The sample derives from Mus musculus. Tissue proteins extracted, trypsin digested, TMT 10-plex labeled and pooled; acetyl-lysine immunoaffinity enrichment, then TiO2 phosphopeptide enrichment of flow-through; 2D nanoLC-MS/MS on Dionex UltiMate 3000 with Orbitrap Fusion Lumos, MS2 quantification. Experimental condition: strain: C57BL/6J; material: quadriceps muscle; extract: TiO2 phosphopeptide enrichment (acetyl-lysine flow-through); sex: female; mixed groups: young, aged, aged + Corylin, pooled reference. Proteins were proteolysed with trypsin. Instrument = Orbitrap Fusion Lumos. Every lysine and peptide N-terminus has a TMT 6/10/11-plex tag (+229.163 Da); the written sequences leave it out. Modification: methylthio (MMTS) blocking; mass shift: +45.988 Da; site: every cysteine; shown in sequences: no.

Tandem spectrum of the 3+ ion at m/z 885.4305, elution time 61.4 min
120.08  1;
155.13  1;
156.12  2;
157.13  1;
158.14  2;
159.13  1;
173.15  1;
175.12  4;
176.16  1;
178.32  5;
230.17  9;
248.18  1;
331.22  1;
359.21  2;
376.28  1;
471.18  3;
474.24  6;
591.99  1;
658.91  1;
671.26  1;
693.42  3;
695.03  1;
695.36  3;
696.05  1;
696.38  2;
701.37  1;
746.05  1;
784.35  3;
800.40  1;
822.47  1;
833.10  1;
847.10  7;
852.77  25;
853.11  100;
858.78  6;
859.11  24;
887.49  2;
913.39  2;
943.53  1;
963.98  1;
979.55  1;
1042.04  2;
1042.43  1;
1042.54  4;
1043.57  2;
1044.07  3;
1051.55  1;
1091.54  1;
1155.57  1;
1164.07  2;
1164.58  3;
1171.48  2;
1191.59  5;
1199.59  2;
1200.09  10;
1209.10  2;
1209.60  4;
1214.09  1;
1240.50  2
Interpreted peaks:
175.12	y1
471.18	y3
671.26	y5
784.35	y6
913.39	y7
1042.43	y8
1171.48	y9
359.21	b1
474.24	b2
658.91	b6^2
1240.50	y10-H3PO4
1042.04	y14-H3PO4^2
693.42	b7-H3PO4^2
822.47	b9-H3PO4^2
943.53	b11-H3PO4^2
1043.57	b13-H3PO4^2
331.22	a1
852.77	p-H3PO4^3
120.08	imm. F
230.17	tag ion
1042.54	y14-H3PO4^2 iso1
1044.07	b13-H3PO4^2 iso1
Ranked matches:
#1 EDAKGKS(ph)EEELAECFR: 0.99
Modifications: phosphorylation on S7
Chemical formula: C101[13C]12H184N24[15N]3O39PS2
Monoisotopic mass: 2653.2737 Da
Backbone bonds with an ion: 10 of 15
Protein match: Troponin C, skeletal muscle (Tnnc2, P20801)
Location: 86-101
Species: Mus musculus
Measured neutral mass: 2653.270 Da
Stretches of unproven order: A3-K6, A12-E13, C14-F15